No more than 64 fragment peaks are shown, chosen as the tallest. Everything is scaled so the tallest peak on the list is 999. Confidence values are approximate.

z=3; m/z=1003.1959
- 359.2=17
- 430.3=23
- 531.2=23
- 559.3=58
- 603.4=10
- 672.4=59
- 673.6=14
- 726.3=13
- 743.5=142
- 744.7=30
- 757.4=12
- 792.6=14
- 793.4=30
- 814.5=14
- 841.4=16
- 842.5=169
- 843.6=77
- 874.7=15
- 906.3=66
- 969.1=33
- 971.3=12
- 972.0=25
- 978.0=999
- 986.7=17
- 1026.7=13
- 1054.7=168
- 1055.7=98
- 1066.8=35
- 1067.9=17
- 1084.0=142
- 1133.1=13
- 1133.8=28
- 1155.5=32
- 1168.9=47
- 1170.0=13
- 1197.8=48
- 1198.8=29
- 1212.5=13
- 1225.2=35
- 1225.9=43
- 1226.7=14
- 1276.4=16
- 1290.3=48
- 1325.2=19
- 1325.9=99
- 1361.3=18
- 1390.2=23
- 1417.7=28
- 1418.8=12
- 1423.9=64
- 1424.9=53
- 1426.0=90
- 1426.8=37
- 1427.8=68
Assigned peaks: y_10 (1066.8); y_11 +M (1197.8); y_13 +PE (1423.9); y_17++ (978.0); y_19++ +PD (1084.0); y_21++ +AV (1168.9); y_22++ +L (1225.2); b_2 +[TMT6plex]-EA (430.3); b_3 +E (559.3); b_4 +L (672.4); b_5 +A (743.5); b_6 +V (842.5); b_8 +PD (1054.7); b_14++ (906.3); b_4 M+1 (673.6); b_6 M+1 (843.6); y_10 M+1 (1067.9); y_11 M+1 (1198.8); y_13 M+1 (1424.9)
Sequences that fit:
1. [TMT6plex]-EAELAVPDWGMRPEMPAAQLQAVLR - firm, 99%
Molecular formula: C130[13C]4H216N35[15N]O38S2 | Theoretical neutral mass: 3006.5622 Da | Intensity explained: 69% | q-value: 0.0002 | Order not shown by the fragments: E1-A2, P7-D8, W9-R12, P13-E14, P16-R25

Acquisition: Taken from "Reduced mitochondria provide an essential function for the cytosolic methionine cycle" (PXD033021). Sample organism: Paratrimastix pyriformis. Sample details: material: cells; tmt channels: differential centrifugation subcellular fractions (LOPIT). Protein cleavage by trypsin. The instrument was Orbitrap Fusion, and the fragmentation method was CID. Fragment masses are of low resolution, good to about 0.5 m/z.